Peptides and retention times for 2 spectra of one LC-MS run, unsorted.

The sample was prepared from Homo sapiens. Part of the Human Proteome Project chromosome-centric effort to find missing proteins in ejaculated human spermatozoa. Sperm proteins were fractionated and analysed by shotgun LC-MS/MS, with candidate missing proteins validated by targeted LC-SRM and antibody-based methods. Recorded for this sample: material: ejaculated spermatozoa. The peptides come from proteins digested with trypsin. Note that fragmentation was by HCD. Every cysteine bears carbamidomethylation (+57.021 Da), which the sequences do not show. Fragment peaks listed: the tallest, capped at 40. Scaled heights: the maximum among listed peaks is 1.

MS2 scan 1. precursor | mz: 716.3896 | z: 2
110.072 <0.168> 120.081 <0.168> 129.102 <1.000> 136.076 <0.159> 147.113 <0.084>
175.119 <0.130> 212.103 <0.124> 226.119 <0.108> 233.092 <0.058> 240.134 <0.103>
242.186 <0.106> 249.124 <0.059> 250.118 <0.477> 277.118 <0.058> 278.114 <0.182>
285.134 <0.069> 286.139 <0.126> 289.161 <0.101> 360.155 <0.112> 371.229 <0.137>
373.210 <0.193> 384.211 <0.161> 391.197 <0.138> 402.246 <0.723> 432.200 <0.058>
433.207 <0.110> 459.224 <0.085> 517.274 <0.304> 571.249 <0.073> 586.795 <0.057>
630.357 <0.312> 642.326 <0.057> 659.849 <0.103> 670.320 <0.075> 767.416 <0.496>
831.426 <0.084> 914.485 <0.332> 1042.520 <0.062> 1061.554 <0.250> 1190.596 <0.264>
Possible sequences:
  IKEFFHIDIGGR (prob. 0.99)
Labelled peaks:
110.072 <0.168> [H immonium] 120.081 <0.168> [F immonium] 129.102 <1.000> [unassigned] 136.076 <0.159> [unassigned] 147.113 <0.084> [unassigned]
175.119 <0.130> [y(1)] 212.103 <0.124> [unassigned] 226.119 <0.108> [unassigned] 233.092 <0.058> [unassigned] 240.134 <0.103> [unassigned]
242.186 <0.106> [b(2)] 249.124 <0.059> [EF-CO internal] 250.118 <0.477> [unassigned] 277.118 <0.058> [EF internal] 278.114 <0.182> [unassigned]
285.134 <0.069> [FH internal] 286.139 <0.126> [DIG internal] 289.161 <0.101> [y(3)] 360.155 <0.112> [unassigned] 371.229 <0.137> [b(3)]
373.210 <0.193> [unassigned] 384.211 <0.161> [y(7)^2] 391.197 <0.138> [unassigned] 402.246 <0.723> [y(4)] 432.200 <0.058> [FFH internal]
433.207 <0.110> [unassigned] 459.224 <0.085> [unassigned] 517.274 <0.304> [y(5)] 571.249 <0.073> [unassigned] 586.795 <0.057> [y(10)-H2O^2]
630.357 <0.312> [y(6)] 642.326 <0.057> [unassigned] 659.849 <0.103> [y(11)^2] 670.320 <0.075> [unassigned] 767.416 <0.496> [y(7)]
831.426 <0.084> [unassigned] 914.485 <0.332> [y(8)] 1042.520 <0.062> [unassigned] 1061.554 <0.250> [y(9)] 1190.596 <0.264> [y(10)]
RT: 37.4 min

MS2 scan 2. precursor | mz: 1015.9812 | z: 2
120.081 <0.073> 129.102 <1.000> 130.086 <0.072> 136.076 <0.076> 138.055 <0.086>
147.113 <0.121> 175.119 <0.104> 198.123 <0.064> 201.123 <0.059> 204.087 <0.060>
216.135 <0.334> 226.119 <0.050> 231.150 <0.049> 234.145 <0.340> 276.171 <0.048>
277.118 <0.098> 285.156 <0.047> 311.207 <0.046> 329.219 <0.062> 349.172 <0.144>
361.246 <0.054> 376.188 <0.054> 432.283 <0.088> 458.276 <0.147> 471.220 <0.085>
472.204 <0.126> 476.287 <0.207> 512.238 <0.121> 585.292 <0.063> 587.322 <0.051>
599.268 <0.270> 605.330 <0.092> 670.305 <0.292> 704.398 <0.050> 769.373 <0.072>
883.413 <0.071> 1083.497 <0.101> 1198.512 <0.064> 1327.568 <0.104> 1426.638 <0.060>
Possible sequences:
  LSKFEVEDAENVASYDSK (prob. 0.99)
Labelled peaks:
120.081 <0.073> [F immonium] 129.102 <1.000> [y(1)-H2O] 130.086 <0.072> [y(1)-NH3] 136.076 <0.076> [Y immonium] 138.055 <0.086> [unassigned]
147.113 <0.121> [y(1)] 175.119 <0.104> [unassigned] 198.123 <0.064> [unassigned] 201.123 <0.059> [b(2)] 204.087 <0.060> [unassigned]
216.135 <0.334> [y(2)-H2O] 226.119 <0.050> [unassigned] 231.150 <0.049> [unassigned] 234.145 <0.340> [y(2)] 276.171 <0.048> [KF internal]
277.118 <0.098> [FE internal] 285.156 <0.047> [NVA internal] 311.207 <0.046> [b(3)-H2O] 329.219 <0.062> [b(3)] 349.172 <0.144> [y(3)]
361.246 <0.054> [unassigned] 376.188 <0.054> [FEV internal] 432.283 <0.088> [unassigned] 458.276 <0.147> [b(4)-H2O] 471.220 <0.085> [unassigned]
472.204 <0.126> [unassigned] 476.287 <0.207> [b(4)] 512.238 <0.121> [y(4)] 585.292 <0.063> [unassigned] 587.322 <0.051> [b(5)-H2O]
599.268 <0.270> [y(5)] 605.330 <0.092> [b(5)] 670.305 <0.292> [y(6)] 704.398 <0.050> [b(6)] 769.373 <0.072> [y(7)]
883.413 <0.071> [y(8)] 1083.497 <0.101> [y(10)] 1198.512 <0.064> [y(11)] 1327.568 <0.104> [y(12)] 1426.638 <0.060> [y(13)]
RT: 33.6 min